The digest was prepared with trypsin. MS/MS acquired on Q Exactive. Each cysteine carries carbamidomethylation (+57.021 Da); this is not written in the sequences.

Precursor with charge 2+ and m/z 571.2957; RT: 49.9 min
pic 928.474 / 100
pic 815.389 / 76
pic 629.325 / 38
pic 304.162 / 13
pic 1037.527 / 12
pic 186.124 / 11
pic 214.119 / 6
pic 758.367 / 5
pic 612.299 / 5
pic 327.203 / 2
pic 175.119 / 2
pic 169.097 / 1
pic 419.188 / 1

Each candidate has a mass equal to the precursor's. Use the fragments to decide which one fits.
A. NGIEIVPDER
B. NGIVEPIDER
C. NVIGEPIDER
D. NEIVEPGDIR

Choice C (NVIGEPIDER). The counts of b and y ions that match are 3 for A, 5 for B, 9 for C and 1 for D.

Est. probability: 0.99
Explained peaks: 175.119 is y1, 186.124 is a2, 214.119 is b2, 304.162 is y2, 327.203 is b3, 419.188 is y3, 612.299 is y5-NH3, 629.325 is y5, 758.367 is y6, 815.389 is y7, 928.474 is y8